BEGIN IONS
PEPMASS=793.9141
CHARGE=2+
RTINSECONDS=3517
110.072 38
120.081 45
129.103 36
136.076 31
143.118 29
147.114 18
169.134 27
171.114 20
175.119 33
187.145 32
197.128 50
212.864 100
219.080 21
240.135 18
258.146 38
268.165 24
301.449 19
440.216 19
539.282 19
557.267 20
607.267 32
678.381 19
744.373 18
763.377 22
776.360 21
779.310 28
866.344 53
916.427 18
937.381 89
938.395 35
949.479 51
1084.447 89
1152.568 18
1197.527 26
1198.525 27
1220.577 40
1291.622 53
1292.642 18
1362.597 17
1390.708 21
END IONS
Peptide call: VPVAD(cam)VSVVDLTC(cam)R
Assignment confidence: more likely than not, 75%
Peak identities:
- y1, 175.119
- y6, 763.377
- y8, 949.479
- y11, 1291.622
- y12, 1390.708
- y13²⁺, 744.373
- b2, 197.128
- b5, 539.282
- a2, 169.134
- int PVA, 268.165
- int PVAD(cam), 440.216

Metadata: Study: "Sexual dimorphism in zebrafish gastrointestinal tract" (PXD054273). Species of origin: Danio rerio. Recorded for this sample: material: gastrointestinal tract. The enzyme used for digestion was trypsin. Run on Q Exactive HF, fragmented with HCD.